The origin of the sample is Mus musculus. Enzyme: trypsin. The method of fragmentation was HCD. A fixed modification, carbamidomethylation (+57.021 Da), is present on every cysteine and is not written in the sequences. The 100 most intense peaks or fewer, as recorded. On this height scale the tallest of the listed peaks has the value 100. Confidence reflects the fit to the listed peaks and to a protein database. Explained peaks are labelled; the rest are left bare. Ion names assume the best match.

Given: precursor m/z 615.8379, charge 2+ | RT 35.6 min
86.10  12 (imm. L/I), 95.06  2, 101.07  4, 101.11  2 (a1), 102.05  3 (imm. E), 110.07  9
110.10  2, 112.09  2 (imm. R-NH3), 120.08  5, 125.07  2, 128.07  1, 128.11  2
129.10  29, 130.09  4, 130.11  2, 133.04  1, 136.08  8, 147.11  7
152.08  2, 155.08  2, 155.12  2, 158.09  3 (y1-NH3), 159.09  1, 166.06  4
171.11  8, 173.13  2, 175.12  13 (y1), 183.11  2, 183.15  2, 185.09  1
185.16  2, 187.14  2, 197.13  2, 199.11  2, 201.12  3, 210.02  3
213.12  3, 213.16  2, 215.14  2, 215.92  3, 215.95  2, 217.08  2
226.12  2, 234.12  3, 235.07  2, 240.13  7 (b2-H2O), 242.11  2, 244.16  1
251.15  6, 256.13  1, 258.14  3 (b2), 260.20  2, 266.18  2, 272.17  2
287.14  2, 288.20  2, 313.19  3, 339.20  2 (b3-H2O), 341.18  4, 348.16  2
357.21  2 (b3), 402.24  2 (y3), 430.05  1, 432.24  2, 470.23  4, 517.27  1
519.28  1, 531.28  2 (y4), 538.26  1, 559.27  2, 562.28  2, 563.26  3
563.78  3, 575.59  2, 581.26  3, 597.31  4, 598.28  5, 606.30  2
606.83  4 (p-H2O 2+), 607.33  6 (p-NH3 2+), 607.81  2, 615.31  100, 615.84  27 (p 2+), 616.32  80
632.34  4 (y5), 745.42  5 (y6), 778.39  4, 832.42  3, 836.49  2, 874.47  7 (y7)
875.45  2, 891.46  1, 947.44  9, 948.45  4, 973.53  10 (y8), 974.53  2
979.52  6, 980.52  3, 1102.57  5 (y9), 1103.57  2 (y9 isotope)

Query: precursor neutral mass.
1229.661 Da; that is (m/z − 1.00728) times 2.

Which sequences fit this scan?
KEVELTEINR
Match probability: 0.99
Competing matches: none close

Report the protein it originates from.
1-phosphatidylinositol 4,5-bisphosphate phosphodiesterase beta-3 (Plcb3, P51432), residues 1117 to 1126.

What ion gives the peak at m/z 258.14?
m/z 258.14 is assigned as b2, that is, the first 2 residues (KE), charge 1+.

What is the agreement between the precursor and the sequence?
The mass error is -0.3 ppm, as the calculated m/z is 615.8381.

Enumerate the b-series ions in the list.
b2 and b3.